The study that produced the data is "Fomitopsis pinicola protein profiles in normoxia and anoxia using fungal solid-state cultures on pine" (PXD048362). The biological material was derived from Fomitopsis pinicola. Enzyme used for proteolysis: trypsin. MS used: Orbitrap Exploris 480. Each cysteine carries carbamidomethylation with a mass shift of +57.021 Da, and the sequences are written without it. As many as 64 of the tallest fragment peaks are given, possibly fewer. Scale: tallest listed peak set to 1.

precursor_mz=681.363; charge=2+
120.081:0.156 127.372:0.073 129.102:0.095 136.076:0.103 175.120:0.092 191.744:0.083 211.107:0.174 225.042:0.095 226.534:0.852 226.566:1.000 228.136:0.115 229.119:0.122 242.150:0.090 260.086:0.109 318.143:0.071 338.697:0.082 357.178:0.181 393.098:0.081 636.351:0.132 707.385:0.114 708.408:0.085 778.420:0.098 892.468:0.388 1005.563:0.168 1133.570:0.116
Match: (+42.01)-SVQLNAALFNSR (secure)
Formula: C59H96N18O19
Share of listed intensity explained: 35%
Bonds covered: 7 of 11
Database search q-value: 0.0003
Annotation: imm(F) = 120.081, y1 = 175.120, b2-H2O = 211.107, b2 = 229.119, b3 = 357.178, y5 = 636.351, y6 = 707.385, y7 = 778.420, y8 = 892.468, y9 = 1005.563